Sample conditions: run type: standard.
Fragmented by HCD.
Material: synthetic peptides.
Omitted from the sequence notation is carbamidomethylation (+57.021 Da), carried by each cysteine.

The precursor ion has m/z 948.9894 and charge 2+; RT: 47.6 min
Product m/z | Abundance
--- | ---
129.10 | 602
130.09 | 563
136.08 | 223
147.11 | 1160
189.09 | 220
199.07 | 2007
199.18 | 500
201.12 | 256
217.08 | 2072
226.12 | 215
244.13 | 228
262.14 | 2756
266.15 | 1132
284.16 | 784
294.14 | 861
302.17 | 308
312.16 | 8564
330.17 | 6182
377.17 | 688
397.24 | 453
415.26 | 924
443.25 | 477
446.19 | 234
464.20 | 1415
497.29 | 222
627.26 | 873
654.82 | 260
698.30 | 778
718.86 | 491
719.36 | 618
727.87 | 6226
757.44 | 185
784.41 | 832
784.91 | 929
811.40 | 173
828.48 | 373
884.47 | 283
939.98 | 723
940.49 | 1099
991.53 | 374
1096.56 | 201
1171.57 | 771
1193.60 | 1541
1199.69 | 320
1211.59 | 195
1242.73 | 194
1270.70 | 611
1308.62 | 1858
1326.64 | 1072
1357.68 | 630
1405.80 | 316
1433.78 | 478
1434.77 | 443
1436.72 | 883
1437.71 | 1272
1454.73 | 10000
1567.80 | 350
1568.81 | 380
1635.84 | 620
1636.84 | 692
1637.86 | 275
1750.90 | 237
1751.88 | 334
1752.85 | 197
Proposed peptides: {"ESLIPSVGRFLAYSDDK": "99%"}
PTMs: none; Calculated mass: 1895.9629 Da; Precursor mass error: +0.7 ppm; Matched intensity: 86%; Bond coverage: 12 of 16; Observed mass: 1895.964 Da
Assignments:
y_1-H2O 129.10
y_1-NH3 130.09
immonium Y 136.08
y_1 147.11
a_2 189.09
b_2-H2O 199.07
internal-SL 201.12
b_2 217.08
y_2-H2O 244.13
y_2 262.14
internal-PSV-H2O 266.15
internal-PSV 284.16
a_3 302.17
b_3-H2O 312.16
b_3 330.17
y_3 377.17
internal-IPSV 397.24
a_4 415.26
b_4 443.25
y_4-H2O 446.19
y_4 464.20
internal-PSVGR 497.29
y_5 627.26
y_6 698.30
y_13-H2O^2 718.86
y_13-NH3^2 719.36
y_13^2 727.87
y_14^2 784.41
y_14^2+i 784.91
y_16^2 884.47
precursor-H2O^2 939.98
precursor-NH3^2 940.49
y_10 1171.57
b_11 1199.69
a_12 1242.73
b_12 1270.70
y_12 1357.68
b_13 1433.78
y_13-H2O 1436.72
y_13-NH3 1437.71
y_13 1454.73
y_14 1567.80
y_14+i 1568.81
b_15 1635.84
b_15+i 1636.84